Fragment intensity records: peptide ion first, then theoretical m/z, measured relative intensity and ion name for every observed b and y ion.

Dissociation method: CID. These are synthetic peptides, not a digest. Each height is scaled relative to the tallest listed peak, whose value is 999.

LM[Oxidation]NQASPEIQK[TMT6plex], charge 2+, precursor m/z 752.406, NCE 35
[
> 261.127   30 [b2]
> 375.170   30 [b3]
> 376.276   150 [y1]
> 465.777   10 [y6^2]
> 503.228   110 [b4]
> 504.334   220 [y2]
> 574.265   170 [b5]
> 617.418   90 [y3]
> 622.346   160 [y9^2]
> 661.297   240 [b6]
> 695.864   40 [y10^2]
> 843.514   999 [y5]
> 887.393   30 [b8]
> 930.546   490 [y6]
> 1000.477   100 [b9]
> 1001.583   290 [y7]
> 1128.535   70 [b10]
> 1129.641   60 [y8]
> 1243.684   70 [y9]
]

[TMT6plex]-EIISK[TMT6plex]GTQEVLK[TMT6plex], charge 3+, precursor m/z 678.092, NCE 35
[
> 359.213   350 [b1]
> 376.276   450 [y1]
> 472.297   310 [b2]
> 489.360   609 [y2]
> 502.303   20 [y7^2]
> 515.339   270 [b5^2]
> 543.850   280 [b6^2]
> 585.381   330 [b3]
> 588.428   450 [y3]
> 594.374   300 [b7^2]
> 658.403   559 [b8^2]
> 680.932   10 [y8^2]
> 717.471   280 [y4]
> 722.924   789 [b9^2]
> 724.448   669 [y9^2]
> 772.458   939 [b10^2]
> 780.990   759 [y10^2]
> 829.000   470 [b11^2]
> 837.532   999 [y11^2]
> 845.529   200 [y5]
> 946.577   100 [y6]
> 1003.599   270 [y7]
> 1029.671   10 [b5]
> 1086.692   30 [b6]
> 1187.740   20 [b7]
> 1315.799   30 [b8]
> 1360.856   10 [y8]
> 1444.841   20 [b9]
> 1543.910   20 [b10]
]

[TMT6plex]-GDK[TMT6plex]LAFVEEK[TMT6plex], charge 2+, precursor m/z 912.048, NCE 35
[
> 376.276   270 [y1]
> 472.302   30 [b5^2]
> 505.318   270 [y2]
> 545.837   30 [b6^2]
> 595.371   30 [b7^2]
> 634.361   190 [y3]
> 659.892   80 [b8^2]
> 724.414   100 [b9^2]
> 733.429   190 [y4]
> 759.477   999 [b3]
> 872.561   130 [b4]
> 880.498   370 [y5]
> 943.598   160 [b5]
> 951.535   120 [y6]
> 1064.619   759 [y7]
> 1090.666   190 [b6]
> 1189.734   190 [b7]
> 1318.777   270 [b8]
> 1447.820   220 [b9]
]

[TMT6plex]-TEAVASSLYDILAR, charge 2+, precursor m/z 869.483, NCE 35
[
> 331.218   130 [b1]
> 359.240   80 [y3]
> 432.253   130 [y7^2]
> 460.260   529 [b2]
> 472.324   989 [y4]
> 475.769   20 [y8^2]
> 531.298   689 [b3]
> 554.803   10 [y10^2]
> 587.351   110 [y5]
> 604.338   30 [y11^2]
> 630.366   779 [b4]
> 639.856   10 [y12^2]
> 701.403   509 [b5]
> 704.378   40 [y13^2]
> 750.414   190 [y6]
> 788.435   300 [b6]
> 863.499   50 [y7]
> 875.467   90 [b7]
> 950.531   200 [y8]
> 988.551   160 [b8]
> 1037.563   470 [y9]
> 1108.600   719 [y10]
> 1151.615   130 [b9]
> 1207.668   340 [y11]
> 1266.641   999 [b10]
> 1278.705   410 [y12]
> 1379.726   140 [b11]
> 1407.748   200 [y13]
> 1492.810   100 [b12]
> 1563.847   190 [b13]
]

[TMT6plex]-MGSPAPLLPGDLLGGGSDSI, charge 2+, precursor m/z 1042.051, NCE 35
[
> 361.211   10 [b1]
> 418.232   40 [b2]
> 505.264   30 [b3]
> 535.236   30 [y6]
> 592.257   270 [y7]
> 673.354   200 [b5]
> 818.425   20 [y9]
> 883.491   430 [b7]
> 990.474   10 [y11]
> 996.575   999 [b8]
> 1087.527   959 [y12]
> 1150.649   20 [b10]
> 1200.611   380 [y13]
> 1265.676   30 [b11]
> 1378.760   20 [b12]
> 1410.747   290 [y15]
> 1491.844   240 [b13]
> 1548.866   80 [b14]
> 1578.837   60 [y17]
> 1605.887   10 [b15]
]

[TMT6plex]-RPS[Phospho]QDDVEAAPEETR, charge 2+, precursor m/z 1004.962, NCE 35
[
> 386.271   689 [b1]
> 387.193   140 [y7^2]
> 405.209   190 [y3]
> 451.714   30 [y8^2]
> 501.249   180 [y9^2]
> 534.252   30 [y4]
> 554.255   60 [b7^2]
> 558.762   40 [y10^2]
> 616.276   80 [y11^2]
> 618.777   60 [b8^2]
> 631.305   819 [y5]
> 650.322   120 [b3]
> 654.295   30 [b9^2]
> 680.305   140 [y12^2]
> 689.814   240 [b10^2]
> 702.342   440 [y6]
> 738.340   100 [b11^2]
> 763.804   160 [y13^2]
> 773.379   949 [y7]
> 778.381   250 [b4]
> 802.861   140 [b12^2]
> 812.330   120 [y14^2]
> 867.383   160 [b13^2]
> 893.408   959 [b5]
> 902.421   759 [y8]
> 917.906   729 [b14^2]
> 1008.435   50 [b6]
> 1107.503   180 [b7]
> 1116.517   999 [y10]
> 1231.544   170 [y11]
> 1236.546   250 [b8]
> 1307.583   160 [b9]
> 1359.602   120 [y12]
> 1378.620   430 [b10]
> 1475.673   20 [b11]
> 1526.601   340 [y13]
> 1604.715   40 [b12]
> 1623.653   410 [y14]
> 1733.758   90 [b13]
> 1834.806   70 [b14]
]

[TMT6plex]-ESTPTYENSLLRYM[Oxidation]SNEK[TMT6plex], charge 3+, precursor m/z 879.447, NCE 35
[
> 376.276   500 [y1]
> 547.292   500 [b3]
> 800.422   500 [y11^2]
> 864.943   999 [y12^2]
> 1037.499   500 [b7]
> 1045.525   999 [y15^2]
> 1139.565   500 [y17^2]
]

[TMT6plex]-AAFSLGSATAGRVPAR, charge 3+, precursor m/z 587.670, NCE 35
[
> 175.119   120 [y1]
> 299.693   40 [y5^2]
> 301.207   173 [b1]
> 328.204   13 [y6^2]
> 343.209   213 [y3]
> 363.722   27 [y7^2]
> 372.244   173 [b2]
> 414.246   80 [y8^2]
> 442.277   200 [y4]
> 449.764   40 [y9^2]
> 493.281   53 [y10^2]
> 519.313   213 [b3]
> 521.791   120 [y11^2]
> 578.333   213 [y12^2]
> 598.378   27 [y5]
> 606.345   400 [b4]
> 621.849   186 [y13^2]
> 655.400   53 [y6]
> 660.367   559 [b12^2]
> 695.383   200 [y14^2]
> 709.901   626 [b13^2]
> 719.429   213 [b5]
> 726.437   53 [y7]
> 730.902   759 [y15^2]
> 758.428   253 [b14^2]
> 776.450   213 [b6]
> 793.946   999 [b15^2]
> 827.485   40 [y8]
> 863.482   120 [b7]
> 934.520   67 [b8]
> 1035.567   40 [b9]
> 1163.626   13 [b11]
]

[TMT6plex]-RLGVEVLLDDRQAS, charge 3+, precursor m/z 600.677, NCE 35
[
> 278.692   10 [b3^2]
> 305.146   10 [y3]
> 328.226   30 [b4^2]
> 386.271   10 [b1]
> 392.748   410 [b5^2]
> 442.282   200 [b6^2]
> 459.238   10 [y8^2]
> 461.247   170 [y4]
> 498.824   320 [b7^2]
> 499.355   380 [b2]
> 555.366   270 [b8^2]
> 556.377   260 [b3]
> 573.293   120 [y10^2]
> 576.274   589 [y5]
> 612.879   999 [b9^2]
> 655.445   20 [b4]
> 670.393   400 [b10^2]
> 691.301   180 [y6]
> 748.443   90 [b11^2]
> 784.488   80 [b5]
> 804.385   240 [y7]
> 812.473   40 [b12^2]
> 847.991   20 [b13^2]
> 883.556   60 [b6]
> 917.469   90 [y8]
> 996.640   30 [b7]
> 1016.537   70 [y9]
]

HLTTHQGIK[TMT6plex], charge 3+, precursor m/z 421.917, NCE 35
[
> 227.126   40 [b4^2]
> 245.184   50 [y2^2]
> 251.150   290 [b2]
> 273.694   60 [y3^2]
> 295.656   110 [b5^2]
> 337.724   749 [y4^2]
> 352.198   210 [b3]
> 359.685   749 [b6^2]
> 376.276   999 [y1]
> 388.196   470 [b7^2]
> 406.253   599 [y5^2]
> 444.738   300 [b8^2]
> 453.246   100 [b4]
> 456.777   70 [y6^2]
> 489.360   210 [y2]
> 507.301   679 [y7^2]
> 546.381   819 [y3]
> 563.843   400 [y8^2]
> 590.305   370 [b5]
> 674.440   110 [y4]
> 775.385   10 [b7]
]

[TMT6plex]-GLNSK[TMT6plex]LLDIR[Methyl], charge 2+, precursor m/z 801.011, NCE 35
[
> 302.219   569 [y2]
> 400.276   10 [b2]
> 417.246   10 [y3]
> 479.808   10 [b5^2]
> 514.319   20 [b3]
> 592.892   20 [b7^2]
> 601.351   10 [b4]
> 643.414   10 [y5]
> 650.405   180 [b8^2]
> 706.948   70 [b9^2]
> 958.609   20 [b5]
> 1071.693   30 [b6]
> 1087.704   10 [y7]
> 1184.777   20 [b7]
> 1201.747   20 [y8]
> 1299.804   999 [b8]
> 1412.888   30 [b9]
]

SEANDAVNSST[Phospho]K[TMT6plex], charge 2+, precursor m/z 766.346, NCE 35
[
> 217.082   10 [b2]
> 288.119   30 [b3]
> 376.276   180 [y1]
> 402.162   20 [b4]
> 472.736   20 [y6^2]
> 508.255   10 [y7^2]
> 517.189   100 [b5]
> 557.290   30 [y2]
> 565.768   50 [y8^2]
> 588.226   90 [b6]
> 622.790   50 [y9^2]
> 644.322   170 [y3]
> 658.308   200 [y10^2]
> 687.294   360 [b7]
> 722.830   999 [y11^2]
> 731.354   440 [y4]
> 801.337   40 [b8]
> 845.397   849 [y5]
> 888.369   70 [b9]
> 944.465   210 [y6]
> 975.401   20 [b10]
> 1015.502   150 [y7]
> 1130.529   80 [y8]
]

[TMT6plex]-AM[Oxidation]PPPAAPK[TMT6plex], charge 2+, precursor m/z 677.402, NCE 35
[
> 301.207   330 [b1]
> 356.731   120 [y5^2]
> 376.276   80 [y1]
> 405.258   150 [y6^2]
> 448.243   519 [b2]
> 453.784   300 [y7^2]
> 473.328   819 [y2]
> 527.302   30 [y8^2]
> 544.366   140 [y3]
> 545.295   80 [b3]
> 615.403   50 [y4]
> 712.456   210 [y5]
> 809.508   260 [y6]
> 810.438   160 [b6]
> 881.475   290 [b7]
> 906.561   999 [y7]
> 1053.596   40 [y8]
]